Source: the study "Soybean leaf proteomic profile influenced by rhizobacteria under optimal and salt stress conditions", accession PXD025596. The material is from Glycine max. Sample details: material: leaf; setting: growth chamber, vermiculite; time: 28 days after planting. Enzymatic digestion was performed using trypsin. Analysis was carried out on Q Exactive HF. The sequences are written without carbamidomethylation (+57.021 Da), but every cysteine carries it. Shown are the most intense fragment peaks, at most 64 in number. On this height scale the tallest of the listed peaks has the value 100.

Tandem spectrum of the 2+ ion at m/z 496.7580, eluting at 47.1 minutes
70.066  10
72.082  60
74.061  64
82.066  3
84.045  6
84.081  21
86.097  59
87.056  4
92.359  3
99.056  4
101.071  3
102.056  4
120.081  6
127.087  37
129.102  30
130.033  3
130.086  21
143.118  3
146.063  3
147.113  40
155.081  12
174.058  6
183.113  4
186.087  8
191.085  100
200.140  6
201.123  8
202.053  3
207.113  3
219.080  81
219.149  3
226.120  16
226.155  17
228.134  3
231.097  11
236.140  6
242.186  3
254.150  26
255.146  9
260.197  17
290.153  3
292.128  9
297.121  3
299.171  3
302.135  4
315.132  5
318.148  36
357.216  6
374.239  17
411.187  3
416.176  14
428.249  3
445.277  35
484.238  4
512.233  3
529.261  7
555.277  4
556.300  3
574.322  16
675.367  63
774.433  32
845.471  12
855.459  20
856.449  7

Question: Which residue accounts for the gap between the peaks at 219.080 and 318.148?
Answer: The peaks are 99.068 apart, matching valine (V) with residue mass 99.068.

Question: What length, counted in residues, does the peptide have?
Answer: It contains 9 residues.

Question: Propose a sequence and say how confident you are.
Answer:
1) M[Oxidation]AVTEANLK | 0.99

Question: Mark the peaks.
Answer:
* 72.082 = immonium V
* 74.061 = immonium T
* 84.045 = immonium E-H2O
* 84.081 = immonium K-NH3
* 86.097 = immonium L/I
* 87.056 = immonium N
* 102.056 = immonium E
* 129.102 = y(1)-H2O
* 130.086 = y(1)-NH3
* 147.113 = y(1)
* 155.081 = b(2)-CH4SO
* 183.113 = VT-H2O internal
* 186.087 = AN internal
* 191.085 = a(2)
* 200.140 = NL-CO internal
* 201.123 = VT internal
* 219.080 = b(2)
* 228.134 = NL internal
* 231.097 = TE internal
* 242.186 = y(2)-H2O
* 254.150 = b(3)-CH4SO
* 260.197 = y(2)
* 290.153 = a(3)
* 297.121 = EAN-H2O internal
* 299.171 = ANL internal
* 302.135 = TEA internal
* 315.132 = EAN internal
* 318.148 = b(3)
* 357.216 = y(3)-NH3
* 374.239 = y(3)
* 416.176 = TEAN internal
* 428.249 = y(4)-NH3
* 445.277 = y(4)
* 484.238 = b(5)-CH4SO
* 555.277 = b(6)-CH4SO
* 574.322 = y(5)
* 675.367 = y(6)
* 774.433 = y(7)
* 845.471 = y(8)

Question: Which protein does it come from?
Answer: Stem 31 kDa glycoprotein (VSPB, P10743), residues 174 to 182 (not unique: other genes encoding it, 2).

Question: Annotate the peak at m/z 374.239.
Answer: The ion observed at m/z 374.239 is y(3). It represents the last 3 residues (NLK), charge 1+.